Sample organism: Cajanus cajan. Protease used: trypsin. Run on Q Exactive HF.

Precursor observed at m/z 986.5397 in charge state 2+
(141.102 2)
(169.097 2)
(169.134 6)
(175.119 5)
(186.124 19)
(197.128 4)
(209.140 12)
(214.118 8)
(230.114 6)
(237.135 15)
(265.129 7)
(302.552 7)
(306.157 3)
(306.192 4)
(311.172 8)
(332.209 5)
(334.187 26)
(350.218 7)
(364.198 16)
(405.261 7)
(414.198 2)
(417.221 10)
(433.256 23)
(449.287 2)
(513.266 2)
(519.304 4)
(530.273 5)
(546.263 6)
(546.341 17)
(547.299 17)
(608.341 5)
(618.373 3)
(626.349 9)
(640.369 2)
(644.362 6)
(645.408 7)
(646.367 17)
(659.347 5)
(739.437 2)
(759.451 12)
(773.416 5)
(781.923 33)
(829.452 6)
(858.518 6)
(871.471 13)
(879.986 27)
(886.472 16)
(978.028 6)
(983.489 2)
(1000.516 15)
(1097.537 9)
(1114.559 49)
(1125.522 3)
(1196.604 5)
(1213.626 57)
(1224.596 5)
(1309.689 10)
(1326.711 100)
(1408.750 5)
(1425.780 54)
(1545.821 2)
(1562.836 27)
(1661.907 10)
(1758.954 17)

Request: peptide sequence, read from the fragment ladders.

The neutral mass is 1971.065 Da for the 2+ precursor at m/z 986.5397.

y ladder from the C-terminus, baseline water + proton = 19.018:
y1 175.119: +156.101 = R
y3 417.221: +242.102 = a gap (could be N + Q, in either order)
y4 546.263: +129.042 = E
y5 659.347: +113.084 = L/I
y7 829.452: +170.105 = a gap (could be A + V, or G + L/I, in either order)
y8 886.472: +57.020 = G
y9 1000.516: +114.044 = N
y10 1114.559: +114.043 = N
y11 1213.626: +99.067 = V
y12 1326.711: +113.085 = L/I
y13 1425.780: +99.069 = V
y14 1562.836: +137.056 = H
y15 1661.907: +99.071 = V
y16 1758.954: +97.047 = P
From the final y ion to the full peptide (MH+): 213.12 = a gap (could be G + R, or N + V, in either order)

The b ladder begins at 1.007 (a proton) and is read from the N-terminus:
b2 214.118: +213.111 = a gap (could be G + R, or N + V, in either order)
b3 311.172: +97.054 = P
b5 547.299: +236.127 = a gap (could be H + V, in either order)
b6 646.367: +99.068 = V
b7 759.451: +113.084 = L/I
b8 858.518: +99.067 = V

Putting the steps together: [213.111]PVHVLVNNG[170.105]LE[242.102]R. This is not a full sequence. Leu and Ile weigh the same, so both are written L.

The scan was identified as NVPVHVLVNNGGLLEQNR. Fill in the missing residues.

The gap of 213.111 is NV, calculated 213.111.
The gap of 170.105 is GL, calculated 170.106.
The gap of 242.102 is QN, calculated 242.102.
Total: 1971.065 Da calculated, 1971.065 Da from the precursor.

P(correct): 99%
Labelled peaks:
y1+ +R 175.119
y3+ +QN 417.221
y4+ +E 546.263
y5+ +L 659.347
y7+ +GL 829.452
y8+ +G 886.472
y9+ +N 1000.516
y10+ +N 1114.559
y11+ +V 1213.626
y12+ +L 1326.711
y13+ +V 1425.780
y14+ +H 1562.836
y14++ 781.923
y15+ +V 1661.907
y16+ +P 1758.954
y16++ 879.986
b2+ +NV 214.118
b3+ +P 311.172
b5+ +VH 547.299
b6+ +V 646.367
b7+ +L 759.451
b8+ +V 858.518
y9-NH3+ 983.489
y10-NH3+ 1097.537
y11-NH3+ 1196.604
y12-NH3+ 1309.689
y13-NH3+ 1408.750
y14-NH3+ 1545.821
y14-NH3++ 773.416
y16-NH3++ 871.471
b5-NH3+ 530.273
a2+ 186.124
a5+ 519.304
a6+ 618.373
precursor-NH3++ 978.028
internal-VP-CO 169.134
internal-VP 197.128
internal-VH-CO 209.140
internal-VH 237.135
internal-PVH 334.187
internal-HVL 350.218
internal-VPVH 433.256
internal-VHVL 449.287
internal-PVHVL 546.341
internal-PVHVLV 645.408